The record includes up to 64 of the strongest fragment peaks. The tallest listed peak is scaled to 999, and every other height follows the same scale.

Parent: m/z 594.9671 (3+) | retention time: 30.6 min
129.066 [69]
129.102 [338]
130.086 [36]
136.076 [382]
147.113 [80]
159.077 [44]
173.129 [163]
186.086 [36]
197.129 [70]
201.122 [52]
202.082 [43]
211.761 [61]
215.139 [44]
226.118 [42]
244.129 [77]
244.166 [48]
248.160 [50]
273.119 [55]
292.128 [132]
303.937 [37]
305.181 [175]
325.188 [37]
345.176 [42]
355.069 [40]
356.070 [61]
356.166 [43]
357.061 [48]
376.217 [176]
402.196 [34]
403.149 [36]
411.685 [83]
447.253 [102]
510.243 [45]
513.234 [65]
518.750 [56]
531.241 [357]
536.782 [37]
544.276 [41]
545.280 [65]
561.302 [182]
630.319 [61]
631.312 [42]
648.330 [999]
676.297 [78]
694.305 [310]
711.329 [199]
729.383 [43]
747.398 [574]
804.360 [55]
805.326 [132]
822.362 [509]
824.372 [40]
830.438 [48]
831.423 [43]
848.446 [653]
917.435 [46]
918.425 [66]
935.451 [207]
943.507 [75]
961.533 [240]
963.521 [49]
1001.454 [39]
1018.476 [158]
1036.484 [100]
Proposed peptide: KDTGEYQLTVSNAAGTK, probability 0.99
PTMs: none
Formula: C75H123N21O29
Calculated monoisotopic mass: 1781.8796 Da
Intensity explained: 87%
Backbone bonds with an ion: 15 of 16
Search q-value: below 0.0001
Species: Mus musculus
Neutral mass: 1781.879 Da
Stretches of unproven order: K1-D2
Explained peaks: internal AG at 129.066; y1-H2O at 129.102; y1-NH3 at 130.086; immonium Y at 136.076; y1 at 147.113; internal TG at 159.077; internal TV-CO at 173.129; internal NA at 186.086; internal LT-H2O at 197.129; internal TV at 201.122; internal SN at 202.082; internal LT at 215.139; b2-H2O at 226.118; b2 at 244.129; y2 at 248.160; internal SNA at 273.119; internal YQ at 292.128; y3 at 305.181; b3 at 345.176; y4 at 376.217; b4 at 402.196; internal DTGE at 403.149; b7^2 at 411.685; y5 at 447.253; b5-H2O at 513.234; b9^2 at 518.750; b5 at 531.241; y11-NH3^2 at 536.782; y6-NH3 at 544.276; y6 at 561.302; y7-H2O at 630.319; y7 at 648.330; b6-H2O at 676.297; b6 at 694.305; y8-H2O at 729.383; y8 at 747.398; b7 at 822.362; y9-H2O at 830.438; y9-NH3 at 831.423; y9 at 848.446; b8-H2O at 917.435; b8-NH3 at 918.425; b8 at 935.451; y10 at 961.533; b9-H2O at 1018.476; b9 at 1036.484

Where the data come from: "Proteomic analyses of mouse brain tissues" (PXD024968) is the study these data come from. The biological source of the sample is Mus musculus. Protease used: trypsin. How were the spectra acquired? On Q Exactive HF, using HCD.